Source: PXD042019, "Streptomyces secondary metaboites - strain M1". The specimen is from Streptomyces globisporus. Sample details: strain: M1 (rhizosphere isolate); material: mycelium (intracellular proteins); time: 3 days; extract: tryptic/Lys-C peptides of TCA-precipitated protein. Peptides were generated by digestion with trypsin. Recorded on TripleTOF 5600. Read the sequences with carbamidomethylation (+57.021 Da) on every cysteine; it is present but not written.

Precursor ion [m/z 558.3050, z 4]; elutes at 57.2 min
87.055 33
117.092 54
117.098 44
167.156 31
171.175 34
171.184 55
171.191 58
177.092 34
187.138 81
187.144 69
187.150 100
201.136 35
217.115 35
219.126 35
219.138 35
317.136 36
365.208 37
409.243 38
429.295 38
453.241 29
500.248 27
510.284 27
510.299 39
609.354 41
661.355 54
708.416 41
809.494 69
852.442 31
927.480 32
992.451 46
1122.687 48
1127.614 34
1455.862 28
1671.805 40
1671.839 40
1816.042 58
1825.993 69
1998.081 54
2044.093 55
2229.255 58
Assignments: 510.284 [y4], 609.354 [y5 +V], 708.416 [y6 +V], 852.442 [y15++], 510.299 [b5-NH3], 187.144 [a2]
Sequences that fit:
* TLQALLDSEHDVVTVVTHPR [60%]
Observed mass: 2229.191 Da